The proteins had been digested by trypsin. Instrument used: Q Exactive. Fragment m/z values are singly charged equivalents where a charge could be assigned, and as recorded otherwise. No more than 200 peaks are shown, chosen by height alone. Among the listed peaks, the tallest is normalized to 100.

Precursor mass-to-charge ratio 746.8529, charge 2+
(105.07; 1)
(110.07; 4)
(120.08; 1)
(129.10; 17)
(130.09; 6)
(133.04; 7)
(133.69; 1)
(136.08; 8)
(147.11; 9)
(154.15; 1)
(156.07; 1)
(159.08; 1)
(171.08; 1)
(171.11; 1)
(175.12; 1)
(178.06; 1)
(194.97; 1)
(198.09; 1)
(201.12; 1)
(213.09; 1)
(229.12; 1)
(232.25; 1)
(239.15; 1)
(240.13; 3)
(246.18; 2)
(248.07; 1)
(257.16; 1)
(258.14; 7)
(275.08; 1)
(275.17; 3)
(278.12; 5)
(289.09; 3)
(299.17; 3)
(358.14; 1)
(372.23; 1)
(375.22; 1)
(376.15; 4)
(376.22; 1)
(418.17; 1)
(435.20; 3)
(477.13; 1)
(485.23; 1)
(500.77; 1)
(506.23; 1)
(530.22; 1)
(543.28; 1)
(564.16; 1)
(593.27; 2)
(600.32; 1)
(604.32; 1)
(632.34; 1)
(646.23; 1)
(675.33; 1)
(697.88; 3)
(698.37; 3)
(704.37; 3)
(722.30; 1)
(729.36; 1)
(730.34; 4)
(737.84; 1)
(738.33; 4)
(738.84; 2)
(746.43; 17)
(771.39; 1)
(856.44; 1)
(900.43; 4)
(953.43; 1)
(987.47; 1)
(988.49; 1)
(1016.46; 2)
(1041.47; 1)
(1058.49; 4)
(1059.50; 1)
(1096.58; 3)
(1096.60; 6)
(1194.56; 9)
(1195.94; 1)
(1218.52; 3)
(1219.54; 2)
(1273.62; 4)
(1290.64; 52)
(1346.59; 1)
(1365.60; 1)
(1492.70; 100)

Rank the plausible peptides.
SDLRGEIESAC[Carbamidomethyl]QK 0.99

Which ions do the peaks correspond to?
y11+ = 1290.64 | y1-H2O+ = 129.10 | y1+ = 147.11 | y2-NH3+ = 258.14 | C(cam) immonium = 133.04 | y1-NH3+ = 130.09 | precursor-NH3++ = 738.33 | b8+ = 900.43 | b10+ = 1058.49 | y11-NH3+ = 1273.62 | b11+ = 1218.52 | y2+ = 275.17 | y3+ = 435.20 | y5+ = 593.27 | b12+ = 1346.59 | b9+ = 987.47 | b7+ = 771.39 | y2-H2O+ = 257.16 | precursor-H2O++ = 737.84 | y6+ = 722.30 | y3-NH3+ = 418.17 | b10-NH3+ = 1041.47 | y4+ = 506.23 | b9-H2O++ = 485.23

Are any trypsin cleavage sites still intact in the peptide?
1 missed, following R4.

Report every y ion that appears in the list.
y1, y2, y3, y4, y5, y6 and y11.